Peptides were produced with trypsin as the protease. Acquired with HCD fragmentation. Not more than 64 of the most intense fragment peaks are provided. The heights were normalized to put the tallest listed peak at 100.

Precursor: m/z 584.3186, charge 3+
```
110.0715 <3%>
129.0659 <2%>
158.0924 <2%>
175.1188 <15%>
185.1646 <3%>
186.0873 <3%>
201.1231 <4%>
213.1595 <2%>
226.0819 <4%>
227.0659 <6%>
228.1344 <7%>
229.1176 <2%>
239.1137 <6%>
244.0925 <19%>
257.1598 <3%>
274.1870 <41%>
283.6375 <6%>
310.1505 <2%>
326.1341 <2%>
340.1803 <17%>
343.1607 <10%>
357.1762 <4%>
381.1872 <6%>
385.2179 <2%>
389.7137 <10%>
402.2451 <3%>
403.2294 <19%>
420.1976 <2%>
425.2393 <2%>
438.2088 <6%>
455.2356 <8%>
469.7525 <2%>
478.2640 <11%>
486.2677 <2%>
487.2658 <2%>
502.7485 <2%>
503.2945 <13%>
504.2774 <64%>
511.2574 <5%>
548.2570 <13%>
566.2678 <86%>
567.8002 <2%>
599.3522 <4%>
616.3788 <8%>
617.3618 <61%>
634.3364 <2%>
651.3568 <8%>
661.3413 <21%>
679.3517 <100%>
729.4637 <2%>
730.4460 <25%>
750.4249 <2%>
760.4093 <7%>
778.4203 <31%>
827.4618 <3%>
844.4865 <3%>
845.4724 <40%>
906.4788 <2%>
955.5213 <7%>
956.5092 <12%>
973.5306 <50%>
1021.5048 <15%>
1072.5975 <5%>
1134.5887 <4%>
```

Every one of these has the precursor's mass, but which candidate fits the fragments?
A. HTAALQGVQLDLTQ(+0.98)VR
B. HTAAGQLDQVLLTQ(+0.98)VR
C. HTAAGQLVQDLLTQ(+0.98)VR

HTAAGQLVQDLLTQ(+0.98)VR, listed as C. For the b and y ions, the match counts are 19 for A, 19 for B and 25 for C.

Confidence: 99%
Marked peaks: immonium H (110.0715), internal-AG (129.0659), y1-NH3 (158.0924), y1 (175.1188), internal-LV-CO (185.1646), internal-GQ (186.0873), internal-DL-CO (201.1231), internal-LV (213.1595), internal-VQ (228.1344), internal-DL (229.1176), b2 (239.1137), internal-QD (244.0925), y2-NH3 (257.1598), y2 (274.1870), b6^2+ (283.6375), b3 (310.1505), b7^2+ (340.1803), internal-VQD (343.1607), internal-QDL (357.1762), b4 (381.1872), y3-H2O (385.2179), b8^2+ (389.7137), y3 (403.2294), b5-H2O (420.1976), b5 (438.2088), y8-H2O^2+ (478.2640), y4-H2O (486.2677), y8^2+ (487.2658), b10-NH3^2+ (502.7485), y4 (504.2774), b10^2+ (511.2574), b6-H2O (548.2570), b6 (566.2678), b11^2+ (567.8002), y5-H2O (599.3522), y5 (617.3618), a7 (651.3568), b7-H2O (661.3413), b7 (679.3517), y6 (730.4460), a8 (750.4249), b8-H2O (760.4093), b8 (778.4203), y7-H2O (827.4618), y7 (845.4724), b9 (906.4788), y8-H2O (955.5213), y8-NH3 (956.5092), y8 (973.5306), b10 (1021.5048), y9 (1072.5975), b11 (1134.5887)